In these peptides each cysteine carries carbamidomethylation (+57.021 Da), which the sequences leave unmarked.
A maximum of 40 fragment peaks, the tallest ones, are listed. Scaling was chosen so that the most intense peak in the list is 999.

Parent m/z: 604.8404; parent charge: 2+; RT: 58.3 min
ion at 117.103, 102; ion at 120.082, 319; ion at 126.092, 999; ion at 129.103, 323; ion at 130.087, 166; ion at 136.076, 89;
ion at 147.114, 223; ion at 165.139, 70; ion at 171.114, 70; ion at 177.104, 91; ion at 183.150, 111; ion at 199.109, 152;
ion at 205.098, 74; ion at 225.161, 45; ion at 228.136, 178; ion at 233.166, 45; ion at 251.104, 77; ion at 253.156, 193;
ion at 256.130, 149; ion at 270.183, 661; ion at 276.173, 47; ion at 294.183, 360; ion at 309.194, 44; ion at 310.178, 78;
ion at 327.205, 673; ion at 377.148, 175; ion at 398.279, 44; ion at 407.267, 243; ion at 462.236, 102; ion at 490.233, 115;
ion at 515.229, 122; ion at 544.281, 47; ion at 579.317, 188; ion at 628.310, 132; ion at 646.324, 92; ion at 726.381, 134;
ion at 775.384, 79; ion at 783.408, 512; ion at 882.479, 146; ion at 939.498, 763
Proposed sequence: [+42.0106]-VKGVGFGDIFK, 0.99
Calculated monoisotopic mass: 1207.6601 Da
Matched intensity: 66%
Backbone bonds with an ion: 8 of 10
Protein match: SH3 domain-containing kinase-binding protein 1 (SH3KBP1, Q96B97)
Protein positions: 210-220
Taxon: Homo sapiens
Peaks accounted for: 120.08 (imm. F), 129.10 (y1-H2O), 130.09 (y1-NH3), 147.11 (y1), 177.10 (int(GF-CO)), 205.10 (int(GF)), 253.16 (b2-NH3), 270.18 (b2), 276.17 (y2-H2O), 294.18 (y2), 309.19 (b3-H2O), 310.18 (b3-NH3), 327.21 (b3), 377.15 (int(GFGD)), 407.27 (y3), 579.32 (y5), 726.38 (y6), 783.41 (y7), 882.48 (y8), 939.50 (y9)

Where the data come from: Sample origin: Homo sapiens. Protein cleavage by trypsin. These are HCD spectra.